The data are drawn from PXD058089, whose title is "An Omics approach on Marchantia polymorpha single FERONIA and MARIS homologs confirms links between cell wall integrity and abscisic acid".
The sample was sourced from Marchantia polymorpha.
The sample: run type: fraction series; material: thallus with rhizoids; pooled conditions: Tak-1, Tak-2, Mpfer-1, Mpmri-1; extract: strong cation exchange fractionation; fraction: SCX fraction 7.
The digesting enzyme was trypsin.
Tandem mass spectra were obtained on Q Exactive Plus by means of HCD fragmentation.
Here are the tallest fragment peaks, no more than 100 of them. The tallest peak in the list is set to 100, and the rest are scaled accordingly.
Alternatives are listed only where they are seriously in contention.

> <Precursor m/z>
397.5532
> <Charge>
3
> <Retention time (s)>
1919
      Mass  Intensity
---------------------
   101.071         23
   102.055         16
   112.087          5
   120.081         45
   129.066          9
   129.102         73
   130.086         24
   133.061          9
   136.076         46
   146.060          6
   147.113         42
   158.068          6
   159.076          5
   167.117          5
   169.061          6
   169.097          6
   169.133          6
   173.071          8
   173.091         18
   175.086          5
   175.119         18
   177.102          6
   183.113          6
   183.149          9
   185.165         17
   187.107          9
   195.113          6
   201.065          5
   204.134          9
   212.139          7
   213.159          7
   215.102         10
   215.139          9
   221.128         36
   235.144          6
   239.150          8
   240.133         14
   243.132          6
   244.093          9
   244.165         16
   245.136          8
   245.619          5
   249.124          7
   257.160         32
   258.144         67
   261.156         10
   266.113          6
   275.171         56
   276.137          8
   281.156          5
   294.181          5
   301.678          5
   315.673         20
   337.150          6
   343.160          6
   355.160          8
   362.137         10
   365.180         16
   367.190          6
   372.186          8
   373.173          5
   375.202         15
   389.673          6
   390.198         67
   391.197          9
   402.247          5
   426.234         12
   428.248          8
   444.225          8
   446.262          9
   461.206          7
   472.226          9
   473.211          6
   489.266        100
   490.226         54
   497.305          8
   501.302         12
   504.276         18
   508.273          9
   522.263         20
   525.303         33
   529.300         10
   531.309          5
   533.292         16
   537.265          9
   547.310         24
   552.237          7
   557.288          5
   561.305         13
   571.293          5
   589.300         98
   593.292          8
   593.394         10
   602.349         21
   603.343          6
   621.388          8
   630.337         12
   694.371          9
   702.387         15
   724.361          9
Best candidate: KM(ox)VDVLVDQK
Conf.: firm, 99%
Explained intensity: 53%
Cleavages seen: 8 of 9
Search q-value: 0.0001
Source protein: Fructose-bisphosphate aldolase (AXG93_4542s1060, A0A176W271)
Protein positions: 131-140
Organism: Marchantia polymorpha
Precursor neutral mass: 1189.638 Da
Order not shown by the fragments: K1-M2
Marked peaks: 489.27 -> y4+ | 589.30 -> b5+ | 129.10 -> y1-H2O+ | 390.20 -> y3+ | 258.14 -> y2-NH3+ | 275.17 -> y2+ | 490.23 -> b4+ | 147.11 -> y1+ | 525.30 -> b5-CH4SO+ | 257.16 -> y2-H2O+ | 130.09 -> y1-NH3+ | 101.07 -> imm Q | 602.35 -> y5+ | 375.20 -> b3+ | 702.39 -> b6+ | 561.31 -> a5+ | 426.23 -> b4-CH4SO+ | 362.14 -> internal-M(ox)VD | 472.23 -> b4-H2O+ | 245.14 -> y4++ | 276.14 -> b2+ | 372.19 -> y3-H2O+ | 461.21 -> internal-M(ox)VDV | 212.14 -> b2-CH4SO+ | 343.16 -> internal-VDQ | 571.29 -> b5-H2O+ | 301.68 -> y5++ | 373.17 -> y3-NH3+ | 245.62 -> b4++